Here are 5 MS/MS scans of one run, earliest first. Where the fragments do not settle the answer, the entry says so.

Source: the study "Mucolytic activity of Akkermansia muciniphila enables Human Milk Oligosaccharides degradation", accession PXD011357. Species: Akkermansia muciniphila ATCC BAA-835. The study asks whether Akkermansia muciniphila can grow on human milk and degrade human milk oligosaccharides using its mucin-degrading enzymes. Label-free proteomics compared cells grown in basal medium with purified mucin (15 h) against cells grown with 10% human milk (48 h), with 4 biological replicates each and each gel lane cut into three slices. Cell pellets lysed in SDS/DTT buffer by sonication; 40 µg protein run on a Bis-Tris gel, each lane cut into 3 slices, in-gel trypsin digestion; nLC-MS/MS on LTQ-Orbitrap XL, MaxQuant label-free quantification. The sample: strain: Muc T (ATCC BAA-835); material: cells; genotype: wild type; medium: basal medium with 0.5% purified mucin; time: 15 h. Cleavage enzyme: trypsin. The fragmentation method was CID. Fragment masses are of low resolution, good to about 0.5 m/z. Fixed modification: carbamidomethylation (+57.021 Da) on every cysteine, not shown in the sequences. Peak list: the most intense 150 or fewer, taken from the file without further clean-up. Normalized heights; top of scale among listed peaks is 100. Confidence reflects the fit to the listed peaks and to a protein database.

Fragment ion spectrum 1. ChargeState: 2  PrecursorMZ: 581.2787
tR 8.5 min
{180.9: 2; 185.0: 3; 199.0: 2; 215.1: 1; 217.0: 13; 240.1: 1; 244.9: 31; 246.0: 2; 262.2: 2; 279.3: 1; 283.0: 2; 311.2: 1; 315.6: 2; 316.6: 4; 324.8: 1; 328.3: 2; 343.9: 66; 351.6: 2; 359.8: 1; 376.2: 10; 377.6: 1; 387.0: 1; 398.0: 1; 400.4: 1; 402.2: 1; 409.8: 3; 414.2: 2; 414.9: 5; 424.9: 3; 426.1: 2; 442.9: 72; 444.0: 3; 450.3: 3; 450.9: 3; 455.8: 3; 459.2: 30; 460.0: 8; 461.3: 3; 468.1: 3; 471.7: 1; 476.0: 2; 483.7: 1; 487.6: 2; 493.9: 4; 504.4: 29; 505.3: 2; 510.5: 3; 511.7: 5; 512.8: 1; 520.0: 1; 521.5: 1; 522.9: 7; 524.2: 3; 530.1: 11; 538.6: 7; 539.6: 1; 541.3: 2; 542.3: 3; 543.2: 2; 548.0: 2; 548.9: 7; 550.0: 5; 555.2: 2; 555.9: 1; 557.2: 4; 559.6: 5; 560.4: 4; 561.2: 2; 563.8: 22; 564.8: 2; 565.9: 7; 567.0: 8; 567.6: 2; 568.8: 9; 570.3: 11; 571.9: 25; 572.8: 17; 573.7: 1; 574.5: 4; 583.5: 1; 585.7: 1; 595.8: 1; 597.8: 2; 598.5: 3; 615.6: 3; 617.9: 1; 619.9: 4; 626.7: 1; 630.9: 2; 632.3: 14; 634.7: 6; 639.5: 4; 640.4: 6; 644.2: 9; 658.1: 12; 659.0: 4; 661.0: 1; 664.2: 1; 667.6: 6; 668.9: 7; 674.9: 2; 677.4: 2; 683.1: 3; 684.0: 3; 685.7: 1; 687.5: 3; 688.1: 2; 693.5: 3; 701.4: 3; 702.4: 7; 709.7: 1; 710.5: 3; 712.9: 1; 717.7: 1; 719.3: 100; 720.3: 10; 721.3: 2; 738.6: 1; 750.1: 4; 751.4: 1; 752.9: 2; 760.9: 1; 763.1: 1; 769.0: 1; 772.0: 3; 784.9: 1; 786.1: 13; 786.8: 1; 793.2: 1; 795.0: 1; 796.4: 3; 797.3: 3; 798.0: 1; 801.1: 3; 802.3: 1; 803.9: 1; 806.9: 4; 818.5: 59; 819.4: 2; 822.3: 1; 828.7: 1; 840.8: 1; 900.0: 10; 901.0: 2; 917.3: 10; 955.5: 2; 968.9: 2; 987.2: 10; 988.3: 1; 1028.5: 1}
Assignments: 376.2 -> y(3) +NSR; 632.3 -> y(5) +QQ; 719.3 -> y(6) +S; 818.5 -> y(7) +V; 917.3 -> y(8) +V; 459.2 -> y(8)^2; 244.9 -> b(2) +DE; 343.9 -> b(3) +V; 442.9 -> b(4) +V; 530.1 -> b(5) +S; 658.1 -> b(6) +Q; 786.1 -> b(7) +Q; 900.0 -> b(8) +N; 987.2 -> b(9) +S; 424.9 -> b(4)-H2O; 217.0 -> a(2); 571.9 -> precursor-H2O^2; 444.0 -> b(4) iso1; 659.0 -> b(6) iso1; 720.3 -> y(6) iso1; 819.4 -> y(7) iso1; 901.0 -> b(8) iso1; 988.3 -> b(9) iso1
What it could be:
1. DEVVSQQNSR (99%)
Molecular formula: C45H76N16O20; Share of listed intensity explained: 56%; Cleavages seen: 8 of 9; Protein: Small ribosomal subunit protein uS3 (rpsC, B2UMT3); Species: Akkermansia muciniphila

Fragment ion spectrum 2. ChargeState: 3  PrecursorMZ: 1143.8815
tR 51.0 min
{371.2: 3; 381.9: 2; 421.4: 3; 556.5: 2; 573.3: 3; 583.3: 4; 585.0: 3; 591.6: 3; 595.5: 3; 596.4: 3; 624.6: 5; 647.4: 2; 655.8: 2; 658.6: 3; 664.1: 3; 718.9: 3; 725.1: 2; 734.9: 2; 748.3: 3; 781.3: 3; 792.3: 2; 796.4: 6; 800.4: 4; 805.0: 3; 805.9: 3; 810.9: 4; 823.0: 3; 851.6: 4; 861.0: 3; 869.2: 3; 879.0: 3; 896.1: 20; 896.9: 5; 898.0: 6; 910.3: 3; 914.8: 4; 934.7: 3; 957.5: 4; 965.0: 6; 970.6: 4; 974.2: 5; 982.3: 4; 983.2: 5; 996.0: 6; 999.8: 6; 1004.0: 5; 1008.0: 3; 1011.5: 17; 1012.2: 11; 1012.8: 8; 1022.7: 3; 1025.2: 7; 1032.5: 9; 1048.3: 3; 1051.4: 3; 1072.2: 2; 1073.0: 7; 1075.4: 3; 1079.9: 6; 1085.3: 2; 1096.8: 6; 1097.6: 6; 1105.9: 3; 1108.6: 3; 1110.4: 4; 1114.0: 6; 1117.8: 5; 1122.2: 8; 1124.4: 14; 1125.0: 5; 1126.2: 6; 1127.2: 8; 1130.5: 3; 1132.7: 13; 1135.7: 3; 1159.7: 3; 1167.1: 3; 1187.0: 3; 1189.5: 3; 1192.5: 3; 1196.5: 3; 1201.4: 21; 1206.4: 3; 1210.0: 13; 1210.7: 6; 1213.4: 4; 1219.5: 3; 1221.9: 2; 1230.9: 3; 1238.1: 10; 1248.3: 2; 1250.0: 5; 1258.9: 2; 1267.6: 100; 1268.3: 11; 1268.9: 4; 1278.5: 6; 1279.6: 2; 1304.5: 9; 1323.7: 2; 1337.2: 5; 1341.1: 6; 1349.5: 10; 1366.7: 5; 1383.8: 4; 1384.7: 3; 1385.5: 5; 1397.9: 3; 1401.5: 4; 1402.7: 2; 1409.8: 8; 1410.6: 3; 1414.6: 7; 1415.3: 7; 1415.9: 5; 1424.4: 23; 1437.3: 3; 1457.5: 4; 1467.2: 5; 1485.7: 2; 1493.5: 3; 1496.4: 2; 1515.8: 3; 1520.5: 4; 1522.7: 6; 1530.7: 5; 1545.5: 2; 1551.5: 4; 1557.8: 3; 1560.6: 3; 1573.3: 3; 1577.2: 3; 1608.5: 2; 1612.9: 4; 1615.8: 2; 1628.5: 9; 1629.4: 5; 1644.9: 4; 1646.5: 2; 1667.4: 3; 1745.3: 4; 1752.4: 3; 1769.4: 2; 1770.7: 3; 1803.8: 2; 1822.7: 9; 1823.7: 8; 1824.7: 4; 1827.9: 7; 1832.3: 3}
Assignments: 371.2 -> y(3) +PVR; 1011.5 -> y(9); 1124.4 -> y(10) +L; 1551.5 -> b(15); 1032.5 -> b(19)^2; 1210.0 -> b(22)^2 +EIL; 1267.6 -> b(23)^2 +D; 1424.4 -> b(26)^2 +PSE; 1349.5 -> y(12)-NH3; 896.1 -> y(8) or y(15)^2; 1201.4 -> b(22)-NH3^2 or b(22)-H2O^2; 1628.5 -> y(14) or b(30)^2
What it could be:
1. LGMHLAGTSQPEESISYFDEILDPSEPDPVR (70%)
2. LGM[Oxidation]HLAGTSQPEESIAYFDEILDPSEPDPVR (20%)
The evidence is split between these peptides.

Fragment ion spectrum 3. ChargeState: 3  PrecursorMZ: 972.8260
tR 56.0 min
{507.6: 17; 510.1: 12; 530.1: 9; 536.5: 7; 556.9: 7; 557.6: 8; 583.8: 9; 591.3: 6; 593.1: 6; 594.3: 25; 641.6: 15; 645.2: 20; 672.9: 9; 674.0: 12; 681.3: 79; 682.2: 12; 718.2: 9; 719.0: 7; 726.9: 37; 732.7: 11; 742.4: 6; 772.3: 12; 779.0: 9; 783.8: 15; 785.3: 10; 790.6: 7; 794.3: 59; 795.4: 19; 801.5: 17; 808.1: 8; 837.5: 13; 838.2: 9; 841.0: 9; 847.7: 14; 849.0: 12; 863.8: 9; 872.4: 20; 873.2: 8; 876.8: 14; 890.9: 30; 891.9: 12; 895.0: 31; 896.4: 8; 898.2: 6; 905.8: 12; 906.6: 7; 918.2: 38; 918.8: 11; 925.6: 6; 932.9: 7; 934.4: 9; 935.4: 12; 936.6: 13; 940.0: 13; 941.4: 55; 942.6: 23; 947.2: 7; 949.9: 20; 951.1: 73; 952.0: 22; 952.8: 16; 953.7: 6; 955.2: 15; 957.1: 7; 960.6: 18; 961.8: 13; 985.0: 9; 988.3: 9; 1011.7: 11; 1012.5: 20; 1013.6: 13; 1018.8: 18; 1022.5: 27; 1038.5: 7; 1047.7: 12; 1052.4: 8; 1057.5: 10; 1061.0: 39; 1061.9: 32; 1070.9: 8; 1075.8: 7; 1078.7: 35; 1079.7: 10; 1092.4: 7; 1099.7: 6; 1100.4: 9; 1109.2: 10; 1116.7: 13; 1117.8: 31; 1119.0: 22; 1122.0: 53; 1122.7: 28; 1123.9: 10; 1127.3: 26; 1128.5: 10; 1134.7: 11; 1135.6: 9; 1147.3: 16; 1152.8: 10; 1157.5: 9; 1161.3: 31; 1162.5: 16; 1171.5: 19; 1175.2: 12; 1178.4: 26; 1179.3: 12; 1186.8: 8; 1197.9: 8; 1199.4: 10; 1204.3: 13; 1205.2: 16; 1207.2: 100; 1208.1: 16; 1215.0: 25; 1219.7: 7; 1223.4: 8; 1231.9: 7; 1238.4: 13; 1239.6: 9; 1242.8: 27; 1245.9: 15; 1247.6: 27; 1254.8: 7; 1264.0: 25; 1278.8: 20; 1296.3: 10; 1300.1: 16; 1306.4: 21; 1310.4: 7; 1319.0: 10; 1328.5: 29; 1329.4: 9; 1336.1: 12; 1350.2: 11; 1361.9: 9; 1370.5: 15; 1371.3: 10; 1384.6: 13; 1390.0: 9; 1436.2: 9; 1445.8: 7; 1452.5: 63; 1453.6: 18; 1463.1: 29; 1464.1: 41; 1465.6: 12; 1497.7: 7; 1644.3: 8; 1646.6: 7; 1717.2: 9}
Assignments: 594.3 -> y(5); 681.3 -> y(6) +S; 794.3 -> y(7) +L; 941.4 -> y(8) +F; 1012.5 -> y(9) +A; 1127.3 -> y(10) +D; 1452.5 -> y(13) +PLD; 726.9 -> y(13)^2; 847.7 -> y(15)^2 +KL; 890.9 -> y(16)^2 +S; 1078.7 -> y(19)^2 +LDF; 1122.0 -> y(20)^2 +S; 1207.2 -> y(22)^2 +GI; 1264.0 -> y(23)^2 +L; 918.2 -> y(25)^3 +PE; 837.5 -> b(15)^2; 895.0 -> b(16)^2 +D; 1117.8 -> b(20)^2; 1161.3 -> b(21)^2 +S; 1205.2 -> b(22)^2 +S; 1278.8 -> b(23)^2 +M[Oxidation]; 1254.8 -> y(23)-H2O^2; 1445.8 -> b(13)-H2O; 988.3 -> b(18)^2 or b(9); 682.2 -> y(6) iso1; 795.4 -> y(7) iso1; 942.6 -> y(8) iso1; 1013.6 -> y(9) iso1; 1128.5 -> y(10) iso1; 1453.6 -> y(13) iso1
What it could be:
1. YPELGISLDFSKLPLDDAFLSSM[Oxidation]QGR at M+1 (99%)
Molecular formula: C131H203N31O42S; Share of listed intensity explained: 37%; Cleavages seen: 17 of 25; Protein: Glucose-6-phosphate isomerase (pgi, B2UNS2); Species: Akkermansia muciniphila

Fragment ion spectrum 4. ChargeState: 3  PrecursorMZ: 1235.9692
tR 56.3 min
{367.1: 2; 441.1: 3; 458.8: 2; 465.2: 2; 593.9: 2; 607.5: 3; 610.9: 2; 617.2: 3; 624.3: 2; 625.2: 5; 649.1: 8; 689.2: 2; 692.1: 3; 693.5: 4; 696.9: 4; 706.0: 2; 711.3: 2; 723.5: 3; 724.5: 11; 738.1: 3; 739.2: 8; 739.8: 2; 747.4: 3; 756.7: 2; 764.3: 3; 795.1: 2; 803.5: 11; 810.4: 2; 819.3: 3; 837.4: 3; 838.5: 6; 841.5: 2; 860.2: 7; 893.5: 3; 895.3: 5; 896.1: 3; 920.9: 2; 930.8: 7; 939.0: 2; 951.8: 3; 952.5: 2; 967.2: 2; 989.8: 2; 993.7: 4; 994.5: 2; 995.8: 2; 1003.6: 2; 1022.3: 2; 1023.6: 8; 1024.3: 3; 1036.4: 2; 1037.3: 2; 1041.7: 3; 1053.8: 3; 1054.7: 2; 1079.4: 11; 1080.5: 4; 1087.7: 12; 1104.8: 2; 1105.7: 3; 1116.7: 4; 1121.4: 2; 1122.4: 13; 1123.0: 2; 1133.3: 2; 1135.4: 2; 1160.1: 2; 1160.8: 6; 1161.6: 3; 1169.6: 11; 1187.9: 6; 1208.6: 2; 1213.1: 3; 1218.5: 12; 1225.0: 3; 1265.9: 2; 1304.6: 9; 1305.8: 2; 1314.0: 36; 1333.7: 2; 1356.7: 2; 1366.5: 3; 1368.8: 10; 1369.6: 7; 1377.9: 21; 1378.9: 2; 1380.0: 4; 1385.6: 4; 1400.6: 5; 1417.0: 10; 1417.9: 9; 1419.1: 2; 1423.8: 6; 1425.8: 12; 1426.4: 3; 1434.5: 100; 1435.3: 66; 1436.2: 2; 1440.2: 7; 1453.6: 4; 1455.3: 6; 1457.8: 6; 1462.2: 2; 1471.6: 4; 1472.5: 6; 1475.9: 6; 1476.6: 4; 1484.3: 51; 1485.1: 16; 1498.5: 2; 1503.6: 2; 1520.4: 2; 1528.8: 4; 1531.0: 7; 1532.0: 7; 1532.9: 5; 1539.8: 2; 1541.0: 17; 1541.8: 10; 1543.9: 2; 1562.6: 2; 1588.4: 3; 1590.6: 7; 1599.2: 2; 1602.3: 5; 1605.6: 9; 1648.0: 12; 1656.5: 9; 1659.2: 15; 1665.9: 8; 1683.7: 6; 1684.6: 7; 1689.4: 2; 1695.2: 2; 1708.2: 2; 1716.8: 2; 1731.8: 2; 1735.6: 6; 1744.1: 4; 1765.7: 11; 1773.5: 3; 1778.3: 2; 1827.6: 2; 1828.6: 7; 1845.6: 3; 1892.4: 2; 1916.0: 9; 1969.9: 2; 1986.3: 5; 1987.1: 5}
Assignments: 649.1 -> y(6); 764.3 -> y(7) +D; 893.5 -> y(8) +E; 1122.4 -> y(10) +KT; 1605.6 -> y(14); 803.5 -> y(14)^2; 1023.6 -> y(19)^2; 1087.7 -> y(20)^2 +Q; 1314.0 -> y(23)^2 +ECY; 1377.9 -> y(24)^2 +Q; 1434.5 -> y(25)^2 +N; 1484.3 -> y(26)^2 +V; 1541.0 -> y(27)^2 +L; 1648.0 -> y(29)^2 +DV; 625.2 -> b(6); 837.4 -> b(8) +LV; 1916.0 -> b(17); 1528.8 -> b(27)^2; 1765.7 -> b(32)^2; 1218.5 -> y(11)-NH3; 1304.6 -> y(23)-H2O^2; 1425.8 -> y(25)-H2O^2; 1656.5 -> b(30)-H2O^2; 1079.4 -> b(10) or y(20)-NH3^2; 1368.8 -> b(12) or y(24)-H2O^2
What it could be:
1. LLLADVLVNQECYQNAAAILEQLKTEDGTDSNR at M+1 (90%)
Molecular formula: C157H258N44O57S; Share of listed intensity explained: 42%; Cleavages seen: 15 of 32; Protein: TPR repeat-containing protein (Amuc_0466, B2UNJ2); Species: Akkermansia muciniphila

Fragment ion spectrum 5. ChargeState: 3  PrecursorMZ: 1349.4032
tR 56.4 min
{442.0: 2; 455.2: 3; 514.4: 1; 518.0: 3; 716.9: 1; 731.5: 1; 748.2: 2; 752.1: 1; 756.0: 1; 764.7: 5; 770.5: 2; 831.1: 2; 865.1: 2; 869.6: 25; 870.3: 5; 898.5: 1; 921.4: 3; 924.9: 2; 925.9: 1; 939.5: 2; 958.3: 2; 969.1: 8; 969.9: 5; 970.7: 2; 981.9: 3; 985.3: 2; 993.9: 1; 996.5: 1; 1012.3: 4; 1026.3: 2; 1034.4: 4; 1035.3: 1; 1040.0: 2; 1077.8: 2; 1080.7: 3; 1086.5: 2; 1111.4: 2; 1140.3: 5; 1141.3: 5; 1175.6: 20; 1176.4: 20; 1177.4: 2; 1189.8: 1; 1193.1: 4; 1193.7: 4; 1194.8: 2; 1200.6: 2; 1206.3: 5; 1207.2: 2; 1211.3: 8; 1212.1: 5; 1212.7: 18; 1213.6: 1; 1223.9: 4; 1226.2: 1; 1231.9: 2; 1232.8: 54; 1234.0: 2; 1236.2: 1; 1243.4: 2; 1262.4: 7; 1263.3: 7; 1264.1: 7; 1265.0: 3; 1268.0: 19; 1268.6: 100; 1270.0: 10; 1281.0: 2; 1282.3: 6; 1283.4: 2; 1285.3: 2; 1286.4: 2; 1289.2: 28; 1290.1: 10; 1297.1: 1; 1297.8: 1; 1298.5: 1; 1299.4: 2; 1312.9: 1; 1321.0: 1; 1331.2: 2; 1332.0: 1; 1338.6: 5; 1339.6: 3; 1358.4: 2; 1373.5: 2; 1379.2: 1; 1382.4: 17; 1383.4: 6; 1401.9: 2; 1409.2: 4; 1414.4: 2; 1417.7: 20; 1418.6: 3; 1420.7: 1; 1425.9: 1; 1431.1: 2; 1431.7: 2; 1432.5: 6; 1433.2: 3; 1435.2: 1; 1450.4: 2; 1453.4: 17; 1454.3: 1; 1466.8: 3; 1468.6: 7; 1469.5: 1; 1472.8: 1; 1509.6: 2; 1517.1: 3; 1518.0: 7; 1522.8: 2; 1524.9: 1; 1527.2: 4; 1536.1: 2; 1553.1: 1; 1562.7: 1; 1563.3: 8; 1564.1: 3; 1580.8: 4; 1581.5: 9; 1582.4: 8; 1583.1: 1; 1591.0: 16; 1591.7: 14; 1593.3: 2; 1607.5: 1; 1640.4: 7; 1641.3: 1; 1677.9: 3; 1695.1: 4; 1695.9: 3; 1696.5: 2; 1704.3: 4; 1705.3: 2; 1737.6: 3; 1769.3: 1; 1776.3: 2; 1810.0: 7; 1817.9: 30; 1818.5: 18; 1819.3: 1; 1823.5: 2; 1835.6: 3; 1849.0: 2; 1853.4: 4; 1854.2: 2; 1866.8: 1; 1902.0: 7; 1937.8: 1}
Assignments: 869.6 -> y(16)^2; 1175.6 -> y(22)^2; 1232.8 -> y(23)^2 +N; 1289.2 -> y(24)^2 +I; 1382.4 -> y(26)^2 +SV; 1417.7 -> y(27)^2 +A; 1591.0 -> y(30)^2 +FQA; 1640.4 -> y(31)^2 +V; 1817.9 -> y(34)^2 +PEE; 1212.7 -> y(34)^3; 1902.0 -> y(36)^2 +PA; 1268.6 -> y(36)^3; 1468.6 -> b(14); 1677.9 -> b(16)-H2O; 1453.4 -> y(28)^2 or b(28)^2; 1469.5 -> b(14) iso1
What it could be:
1. ELPAPEEVFQAASVINPGQMAQPINTGDGILLTQLVKR at M+1 (90%)
Molecular formula: C179H294N48O56S; Share of listed intensity explained: 45%; Cleavages seen: 10 of 37; Protein: Uncharacterized protein (Amuc_1599, B2ULN2); Species: Akkermansia muciniphila